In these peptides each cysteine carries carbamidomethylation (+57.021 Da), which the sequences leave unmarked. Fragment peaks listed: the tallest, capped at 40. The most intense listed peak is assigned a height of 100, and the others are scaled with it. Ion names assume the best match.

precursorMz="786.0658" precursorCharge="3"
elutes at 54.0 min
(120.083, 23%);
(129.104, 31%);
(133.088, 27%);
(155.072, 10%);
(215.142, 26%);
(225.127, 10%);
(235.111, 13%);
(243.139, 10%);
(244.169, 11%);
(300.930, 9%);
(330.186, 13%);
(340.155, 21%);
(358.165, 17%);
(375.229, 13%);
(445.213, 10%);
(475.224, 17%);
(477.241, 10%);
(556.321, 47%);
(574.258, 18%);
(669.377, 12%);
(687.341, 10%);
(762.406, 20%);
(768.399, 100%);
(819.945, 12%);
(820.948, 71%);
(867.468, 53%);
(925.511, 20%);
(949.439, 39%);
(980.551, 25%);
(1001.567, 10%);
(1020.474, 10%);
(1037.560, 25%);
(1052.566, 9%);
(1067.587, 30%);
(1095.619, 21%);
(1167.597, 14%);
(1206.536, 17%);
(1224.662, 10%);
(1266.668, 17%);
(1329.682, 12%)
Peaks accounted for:
949.439 y9
475.224 y9++
1020.474 y10
1206.536 y12
1037.560 b10
129.104 y1-H2O
120.083 imm(F)
ID: VHLVVMDSVGIGEAPDAEAFGDK - possible
Observed mass: 2355.176 Da
Another precursor seems to contribute: EIDFSIVPDPNTPK [z=2] - b2 243.139, y2 244.169, b3 358.165, y5 556.321, y7 768.399, y8 867.468, y9 980.551, y10 1067.587, y12 1329.682

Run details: Experimental condition: material: bacterial cells; medium: meat simulation medium; time: exponential growth phase. Enzyme: trypsin. Data were collected with HCD fragmentation on Q Exactive HF-X.